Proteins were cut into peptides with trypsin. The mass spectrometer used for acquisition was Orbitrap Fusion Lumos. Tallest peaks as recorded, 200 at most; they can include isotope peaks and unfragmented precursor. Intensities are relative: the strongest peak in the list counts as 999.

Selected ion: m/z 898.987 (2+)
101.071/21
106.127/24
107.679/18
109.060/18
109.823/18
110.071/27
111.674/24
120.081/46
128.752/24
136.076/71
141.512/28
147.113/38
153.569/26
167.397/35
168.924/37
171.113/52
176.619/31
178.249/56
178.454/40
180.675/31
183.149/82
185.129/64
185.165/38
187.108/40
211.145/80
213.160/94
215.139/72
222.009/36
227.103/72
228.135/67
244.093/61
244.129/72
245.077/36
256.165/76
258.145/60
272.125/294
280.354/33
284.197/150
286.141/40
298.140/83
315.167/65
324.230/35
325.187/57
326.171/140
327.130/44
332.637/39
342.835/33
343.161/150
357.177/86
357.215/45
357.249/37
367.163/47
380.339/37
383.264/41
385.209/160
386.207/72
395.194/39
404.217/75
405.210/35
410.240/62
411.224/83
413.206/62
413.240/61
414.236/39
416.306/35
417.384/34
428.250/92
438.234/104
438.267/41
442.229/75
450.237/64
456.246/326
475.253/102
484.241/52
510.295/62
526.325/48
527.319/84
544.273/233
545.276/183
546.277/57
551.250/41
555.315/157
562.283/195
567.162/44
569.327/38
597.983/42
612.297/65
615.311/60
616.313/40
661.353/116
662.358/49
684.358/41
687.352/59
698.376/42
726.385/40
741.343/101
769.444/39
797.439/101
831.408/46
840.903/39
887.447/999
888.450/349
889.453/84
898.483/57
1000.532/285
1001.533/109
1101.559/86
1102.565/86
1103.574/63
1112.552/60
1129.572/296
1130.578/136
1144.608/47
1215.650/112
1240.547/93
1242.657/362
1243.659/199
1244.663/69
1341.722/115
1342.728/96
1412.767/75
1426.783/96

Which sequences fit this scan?
GDVLAVLEIPEVSAQEK
Conf.: 0.99
Other possibilities: none

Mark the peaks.
101.071 is imm(Q); 147.113 is y1; 171.113 is internal AV; 183.149 is internal IP-28; 185.129 is internal LA; 185.165 is internal VL-28; 187.108 is internal VS; 211.145 is internal IP; 213.160 is internal VL; 227.103 is internal PE; 244.129 is a3; 258.145 is y2-18; 272.125 is b3; 284.197 is internal VLA; 326.171 is internal PEV; 357.215 is a4; 383.264 is internal VLAV; 385.209 is b4; 386.207 is y3-18; 404.217 is y3; 413.206 is internal PEVS; 413.240 is internal AVLE; 428.250 is a5; 438.234 is b5-18; 456.246 is b5; 475.253 is y4; 484.241 is internal PEVSA; 527.319 is a6; 544.273 is y5-18; 555.315 is b6; 562.283 is y5; 612.297 is internal PEVSAQ; 661.353 is y6; 662.358 is y6 iso1; 698.376 is y13-17^2; 769.444 is a8; 797.439 is b8; 887.447 is y8; 888.450 is y8 iso1; 889.453 is y8 iso2; 1000.532 is y9; 1001.533 is y9 iso1; 1112.552 is y10-17; 1129.572 is y10; 1130.578 is y10 iso1; 1242.657 is y11; 1243.659 is y11 iso1; 1244.663 is y11 iso2; 1341.722 is y12; 1342.728 is y12 iso1; 1412.767 is y13

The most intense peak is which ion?
The peak at m/z 887.447 is the ion y8, which here means the last 8 residues (PEVSAQEK), charge 1+.

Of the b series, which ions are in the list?
b3, b4, b5, b6 and b8.

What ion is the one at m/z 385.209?
The peak at m/z 385.209 is the ion b4, which here means the first 4 residues (GDVL), charge 1+.